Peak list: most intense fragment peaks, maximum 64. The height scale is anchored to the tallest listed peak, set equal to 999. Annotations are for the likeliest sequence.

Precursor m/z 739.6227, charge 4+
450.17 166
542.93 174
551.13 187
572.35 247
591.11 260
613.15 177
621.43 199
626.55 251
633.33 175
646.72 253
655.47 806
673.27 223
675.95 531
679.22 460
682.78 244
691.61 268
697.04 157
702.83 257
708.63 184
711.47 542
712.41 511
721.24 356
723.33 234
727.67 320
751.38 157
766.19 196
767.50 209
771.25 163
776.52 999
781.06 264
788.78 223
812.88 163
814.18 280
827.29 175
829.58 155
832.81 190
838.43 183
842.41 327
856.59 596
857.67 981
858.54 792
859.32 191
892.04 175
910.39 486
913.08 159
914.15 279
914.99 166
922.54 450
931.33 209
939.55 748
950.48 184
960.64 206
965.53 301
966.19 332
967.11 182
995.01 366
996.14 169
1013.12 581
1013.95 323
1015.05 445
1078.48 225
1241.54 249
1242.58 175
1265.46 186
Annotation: y12(2+) 655.47 | y17(3+) 675.95 | b13(2+) or y14-H2O(2+) 767.50 | y14(2+) 776.52 | y15(2+) 857.67 | y16(2+) 939.55 | y17(2+) 1013.12 | b10 1078.48 | b11 1241.54 | b11+i 1242.58
ID: LGLALNYSVFYYEIQNAPEQACHLAK [90%]
Mods: none | Calculated monoisotopic mass: 2954.4637 Da | Error: -0.7 ppm | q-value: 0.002 | Order taken from the database: L1-V9, E13-I14, Q15-K26

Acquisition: Digestion of the proteins employed trypsin. Fragmentation type: CID. The fragment scans are low resolution (about ±0.5 m/z).